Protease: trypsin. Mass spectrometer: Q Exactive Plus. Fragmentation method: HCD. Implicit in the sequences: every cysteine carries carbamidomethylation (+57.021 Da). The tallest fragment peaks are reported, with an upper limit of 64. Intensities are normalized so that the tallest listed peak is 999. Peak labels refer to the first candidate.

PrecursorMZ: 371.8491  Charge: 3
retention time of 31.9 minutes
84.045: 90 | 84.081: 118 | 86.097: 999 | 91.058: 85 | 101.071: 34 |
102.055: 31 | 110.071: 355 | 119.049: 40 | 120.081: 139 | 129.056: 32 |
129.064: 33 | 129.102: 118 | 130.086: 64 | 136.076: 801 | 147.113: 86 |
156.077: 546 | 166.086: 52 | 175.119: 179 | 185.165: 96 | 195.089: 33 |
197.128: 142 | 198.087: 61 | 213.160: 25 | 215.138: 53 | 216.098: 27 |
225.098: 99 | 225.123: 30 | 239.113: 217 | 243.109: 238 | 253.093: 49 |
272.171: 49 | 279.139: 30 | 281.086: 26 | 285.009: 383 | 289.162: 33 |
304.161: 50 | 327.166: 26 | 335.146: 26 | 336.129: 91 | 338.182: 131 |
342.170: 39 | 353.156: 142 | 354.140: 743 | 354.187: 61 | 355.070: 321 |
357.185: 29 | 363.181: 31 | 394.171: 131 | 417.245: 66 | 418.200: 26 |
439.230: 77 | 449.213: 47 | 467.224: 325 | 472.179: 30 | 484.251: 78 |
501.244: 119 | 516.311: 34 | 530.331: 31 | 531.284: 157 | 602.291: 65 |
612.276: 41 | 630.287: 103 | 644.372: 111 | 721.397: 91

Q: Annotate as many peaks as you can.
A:
* 156.077 = y1 +H
* 243.109 = y2 +S
* 484.251 = y4 +IQ
* 239.113 = b2 +TH
* 354.140 = b3 +D
* 467.224 = b4 +L
* 630.287 = b5 +Y
* 225.098 = y2-H2O
* 353.156 = y3-H2O
* 336.129 = b3-H2O
* 449.213 = b4-H2O
* 612.276 = b5-H2O
* 363.181 = b6-H2O^2
* 439.230 = a4
* 602.291 = a5
* 198.087 = QS-H2O internal
* 216.098 = QS internal
* 253.093 = HD internal
* 84.045 = imm(Q-NH3)
* 86.097 = imm(L/I)
* 101.071 = imm(Q)
* 110.071 = imm(H)
* 136.076 = imm(Y)

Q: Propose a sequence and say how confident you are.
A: THDLYIQSH
Assignment confidence: near certain, 99%
Also possible: none

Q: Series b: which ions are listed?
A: b2, b3, b4 and b5.

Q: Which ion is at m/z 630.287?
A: Peak at m/z 630.287, assigned b5: the first 5 residues (THDLY), charge 1+.

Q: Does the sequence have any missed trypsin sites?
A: No missed cleavages.